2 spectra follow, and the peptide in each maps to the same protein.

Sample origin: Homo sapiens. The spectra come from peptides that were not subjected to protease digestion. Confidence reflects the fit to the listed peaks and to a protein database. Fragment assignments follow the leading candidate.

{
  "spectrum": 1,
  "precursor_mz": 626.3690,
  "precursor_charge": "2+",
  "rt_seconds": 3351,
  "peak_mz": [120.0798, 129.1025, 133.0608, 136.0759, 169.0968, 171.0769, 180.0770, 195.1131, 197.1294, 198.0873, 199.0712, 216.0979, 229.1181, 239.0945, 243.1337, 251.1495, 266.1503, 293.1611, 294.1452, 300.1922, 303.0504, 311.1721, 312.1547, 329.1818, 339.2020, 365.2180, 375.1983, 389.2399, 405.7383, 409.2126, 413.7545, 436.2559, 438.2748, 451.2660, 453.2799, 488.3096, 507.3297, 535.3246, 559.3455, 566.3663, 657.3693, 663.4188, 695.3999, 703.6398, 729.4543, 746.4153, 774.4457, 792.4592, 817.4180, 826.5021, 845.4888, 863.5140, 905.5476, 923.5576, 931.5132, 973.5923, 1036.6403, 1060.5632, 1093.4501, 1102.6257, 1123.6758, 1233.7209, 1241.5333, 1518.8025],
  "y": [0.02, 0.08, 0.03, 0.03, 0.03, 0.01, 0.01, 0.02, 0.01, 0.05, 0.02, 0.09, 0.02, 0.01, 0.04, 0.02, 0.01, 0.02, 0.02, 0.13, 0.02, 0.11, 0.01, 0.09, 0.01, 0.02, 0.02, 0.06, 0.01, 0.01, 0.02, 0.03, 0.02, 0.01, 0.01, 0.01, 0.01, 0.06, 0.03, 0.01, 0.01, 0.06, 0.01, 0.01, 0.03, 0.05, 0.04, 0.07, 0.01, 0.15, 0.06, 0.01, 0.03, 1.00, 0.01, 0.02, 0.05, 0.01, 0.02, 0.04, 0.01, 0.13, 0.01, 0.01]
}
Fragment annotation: int. PP (195.1131), b2-H2O (198.0873), b2-NH3 (199.0712), b2 (216.0979), y2-H2O (243.1337), b3-H2O (311.1721), b3-NH3 (312.1547), b3 (329.1818), int. PGLA (339.2020), int. LPPG (365.2180), y3 (389.2399), b4-NH3 (409.2126), y8++ (413.7545), int. PPGLA (436.2559), int. PGLAV (438.2748), y9-H2O++ (453.2799), y4 (488.3096), int. PPGLAV (535.3246), y5 (559.3455), int. PGLAVK (566.3663), y7 (729.4543), b8-H2O (746.4153), y8 (826.5021), b9-H2O (845.4888), y9-H2O (905.5476), y9 (923.5576), b10-H2O (973.5923), y10 (1036.6403), b11-H2O (1102.6257), y11 (1123.6758)
Match: QSLPPGLAVKEL
Reliability: secure, 99%

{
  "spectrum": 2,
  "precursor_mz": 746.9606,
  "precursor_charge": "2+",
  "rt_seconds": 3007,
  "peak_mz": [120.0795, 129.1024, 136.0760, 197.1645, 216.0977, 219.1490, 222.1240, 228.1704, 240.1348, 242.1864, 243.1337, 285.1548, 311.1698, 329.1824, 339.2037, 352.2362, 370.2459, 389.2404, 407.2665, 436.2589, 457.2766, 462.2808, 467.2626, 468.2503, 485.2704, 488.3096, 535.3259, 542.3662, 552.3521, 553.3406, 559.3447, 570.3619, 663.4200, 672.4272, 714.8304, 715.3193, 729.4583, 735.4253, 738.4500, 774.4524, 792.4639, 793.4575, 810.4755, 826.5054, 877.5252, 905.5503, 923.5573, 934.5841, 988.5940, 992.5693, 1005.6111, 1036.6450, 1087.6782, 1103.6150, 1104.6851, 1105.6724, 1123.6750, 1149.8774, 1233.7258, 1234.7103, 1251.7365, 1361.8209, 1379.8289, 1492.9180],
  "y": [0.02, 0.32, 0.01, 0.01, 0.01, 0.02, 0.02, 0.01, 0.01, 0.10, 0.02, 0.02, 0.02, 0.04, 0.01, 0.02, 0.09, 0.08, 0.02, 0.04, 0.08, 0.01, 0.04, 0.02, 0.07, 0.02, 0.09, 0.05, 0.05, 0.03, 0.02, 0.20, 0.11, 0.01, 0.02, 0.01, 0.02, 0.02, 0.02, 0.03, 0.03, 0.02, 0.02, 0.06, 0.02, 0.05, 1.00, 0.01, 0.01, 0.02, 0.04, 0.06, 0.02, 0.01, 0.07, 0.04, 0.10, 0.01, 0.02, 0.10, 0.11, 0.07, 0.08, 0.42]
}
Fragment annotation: int. QS (216.0977), int. VK (228.1704), b2 (242.1864), y2-H2O (243.1337), int. QSL-H2O (311.1698), int. QSL (329.1824), int. PGLA (339.2037), b3-H2O (352.2362), b3 (370.2459), y3 (389.2404), int. PPGLA (436.2589), b4 (457.2766), y9++ (462.2808), y4 (488.3096), int. PPGLAV (535.3259), a5 (542.3662), b5-H2O (552.3521), b5-NH3 (553.3406), y5 (559.3447), b5 (570.3619), y6 (672.4272), y7 (729.4583), prec-NH3++ (738.4500), y8 (826.5054), y9-H2O (905.5503), y9 (923.5573), b9 (934.5841), b10-NH3 (988.5940), b10 (1005.6111), y10 (1036.6450), b11 (1104.6851), y11-H2O (1105.6724), y11 (1123.6750), y12-H2O (1233.7258), y12-NH3 (1234.7103), y12 (1251.7365), b13 (1361.8209), y13 (1379.8289), prec (1492.9180)
Match: LKQSLPPGLAVKEL
Reliability: secure, 99%

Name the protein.
Large ribosomal subunit protein eL38 (RPL38, P63173).

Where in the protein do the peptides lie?
LKQSLPPGLAVKEL (56-69), QSLPPGLAVKEL (58-69).

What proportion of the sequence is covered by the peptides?
14 of 70 residues covered (20%).